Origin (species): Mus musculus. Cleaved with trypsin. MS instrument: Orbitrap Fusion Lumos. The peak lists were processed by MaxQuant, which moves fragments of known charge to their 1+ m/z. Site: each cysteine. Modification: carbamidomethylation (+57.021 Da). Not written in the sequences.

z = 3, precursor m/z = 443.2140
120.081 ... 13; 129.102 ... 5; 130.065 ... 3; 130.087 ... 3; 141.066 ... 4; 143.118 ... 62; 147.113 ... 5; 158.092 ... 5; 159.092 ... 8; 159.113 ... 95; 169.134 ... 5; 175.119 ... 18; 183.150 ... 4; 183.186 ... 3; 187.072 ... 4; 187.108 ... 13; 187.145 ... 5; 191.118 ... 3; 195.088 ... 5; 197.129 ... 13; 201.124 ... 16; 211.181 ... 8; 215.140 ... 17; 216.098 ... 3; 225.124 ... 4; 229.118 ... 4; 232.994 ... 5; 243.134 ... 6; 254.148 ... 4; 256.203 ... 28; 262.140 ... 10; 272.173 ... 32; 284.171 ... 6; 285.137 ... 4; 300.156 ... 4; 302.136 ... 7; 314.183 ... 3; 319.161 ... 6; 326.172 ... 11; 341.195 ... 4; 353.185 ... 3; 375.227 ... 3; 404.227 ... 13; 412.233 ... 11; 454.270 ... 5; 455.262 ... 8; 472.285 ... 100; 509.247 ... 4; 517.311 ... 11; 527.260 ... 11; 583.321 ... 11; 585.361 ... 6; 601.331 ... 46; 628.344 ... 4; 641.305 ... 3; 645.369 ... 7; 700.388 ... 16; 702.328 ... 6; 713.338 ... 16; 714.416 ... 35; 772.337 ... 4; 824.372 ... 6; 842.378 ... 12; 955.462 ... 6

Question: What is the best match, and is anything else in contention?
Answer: SVADLEWDAGHK
Est. probability: 99%

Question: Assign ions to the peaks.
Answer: y1-18 129.102 | y1-17 130.087 | y1 147.113 | Imm-W 159.092 | a2 159.113 | b2 187.108 | y2 284.171 | int. ADL 300.156 | y3 341.195 | y4 412.233 | y5-18 509.247 | y5 527.260 | y6 713.338 | y7-18 824.372 | y7 842.378 | y8 955.462

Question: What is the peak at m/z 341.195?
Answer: Identity of m/z 341.195: y3 - the last 3 residues (GHK), charge 1+.